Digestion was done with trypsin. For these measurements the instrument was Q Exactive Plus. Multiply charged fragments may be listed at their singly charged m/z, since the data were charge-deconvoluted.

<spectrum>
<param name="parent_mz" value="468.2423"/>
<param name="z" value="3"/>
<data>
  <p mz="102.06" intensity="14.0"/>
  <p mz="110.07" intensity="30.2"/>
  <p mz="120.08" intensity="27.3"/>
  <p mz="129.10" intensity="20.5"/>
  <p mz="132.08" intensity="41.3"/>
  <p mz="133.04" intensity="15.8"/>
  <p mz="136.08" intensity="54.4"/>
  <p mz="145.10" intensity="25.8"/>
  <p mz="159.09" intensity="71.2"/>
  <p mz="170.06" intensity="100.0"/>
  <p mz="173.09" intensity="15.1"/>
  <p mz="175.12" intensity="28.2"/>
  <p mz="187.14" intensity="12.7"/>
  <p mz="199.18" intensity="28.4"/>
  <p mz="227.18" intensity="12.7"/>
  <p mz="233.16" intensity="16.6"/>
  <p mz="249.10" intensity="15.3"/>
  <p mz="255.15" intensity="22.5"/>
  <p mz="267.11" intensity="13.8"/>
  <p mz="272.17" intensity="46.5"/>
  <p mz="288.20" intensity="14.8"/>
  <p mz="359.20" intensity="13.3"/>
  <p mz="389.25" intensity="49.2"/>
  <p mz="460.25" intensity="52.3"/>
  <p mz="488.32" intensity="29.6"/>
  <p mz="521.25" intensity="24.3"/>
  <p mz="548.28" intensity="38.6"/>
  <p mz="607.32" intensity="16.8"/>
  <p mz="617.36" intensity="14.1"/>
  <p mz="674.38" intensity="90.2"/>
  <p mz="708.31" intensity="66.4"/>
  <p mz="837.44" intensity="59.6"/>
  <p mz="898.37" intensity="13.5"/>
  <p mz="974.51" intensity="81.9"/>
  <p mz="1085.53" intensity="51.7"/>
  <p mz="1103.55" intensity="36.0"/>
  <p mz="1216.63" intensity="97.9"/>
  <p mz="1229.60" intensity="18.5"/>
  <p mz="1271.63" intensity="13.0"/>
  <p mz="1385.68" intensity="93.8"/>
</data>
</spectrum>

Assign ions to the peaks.
175.12 -> y1 | 288.20 -> y2 | 389.25 -> y3 | 488.32 -> y4 | 617.36 -> y5 | 674.38 -> y6 | 837.44 -> y7 | 974.51 -> y8 | 1103.55 -> y9 | 1216.63 -> y10 | 1085.53 -> y9-H2O | 272.17 -> a2 | 249.10 -> int. EH-H2O | 267.11 -> int. EH | 102.06 -> imm. E | 110.07 -> imm. H | 136.08 -> imm. Y | 159.09 -> imm. W

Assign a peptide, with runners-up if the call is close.
* WIEHYGEVTIR (prob. 99%)

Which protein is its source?
Oxysterol-binding protein-related protein 6 (OSBPL6, Q9BZF3), residues 742 to 752.